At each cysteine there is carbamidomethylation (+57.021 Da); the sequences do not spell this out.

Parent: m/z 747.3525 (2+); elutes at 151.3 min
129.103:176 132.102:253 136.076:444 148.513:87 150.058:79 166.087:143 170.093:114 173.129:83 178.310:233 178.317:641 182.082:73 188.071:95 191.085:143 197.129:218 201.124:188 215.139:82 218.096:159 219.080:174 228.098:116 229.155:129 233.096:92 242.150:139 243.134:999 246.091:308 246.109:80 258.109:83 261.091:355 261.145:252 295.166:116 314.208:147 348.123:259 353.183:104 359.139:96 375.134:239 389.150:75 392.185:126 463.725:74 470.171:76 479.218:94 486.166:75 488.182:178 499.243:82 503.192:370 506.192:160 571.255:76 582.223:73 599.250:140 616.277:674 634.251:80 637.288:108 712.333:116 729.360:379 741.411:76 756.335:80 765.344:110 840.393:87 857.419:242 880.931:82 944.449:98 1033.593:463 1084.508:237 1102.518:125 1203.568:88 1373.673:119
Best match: NMEQLLQSASMEL - high
Mods: none
Elemental formula: C61H104N16O23S2
Error: +0.2 ppm
Intensity explained: 58%
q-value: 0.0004
Source protein: Glypican-3 (GPC3, P51654)
Ions assigned:
y1: 132.102
SM-CO internal: 191.085
a2: 218.096
SM internal: 219.080
SAS-H2O internal: 228.098
ME-CO internal: 233.096
QL internal: 242.150
y2-H2O: 243.134
b2: 246.091
SAS internal: 246.109
EQ internal: 258.109
ME internal: 261.091
y2: 261.145
SME internal: 348.123
b3: 375.134
MEQ internal: 389.150
y3: 392.185
y4: 479.218
b4-NH3: 486.166
b4: 503.192
b5-NH3: 599.250
b5: 616.277
y6: 637.288
b6-NH3: 712.333
b6: 729.360
y7: 765.344
b7-NH3: 840.393
b7: 857.419
b8: 944.449
b10-H2O: 1084.508
b10: 1102.518

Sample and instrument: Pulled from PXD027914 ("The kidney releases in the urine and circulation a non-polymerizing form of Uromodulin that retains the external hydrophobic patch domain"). Source organism: Homo sapiens. Sample details: method: Orbitrap Fusion Lumos, chymotrypsin digest, EThcD. The protein sample was treated with chymotrypsin for digestion. Fragmentation: HCD.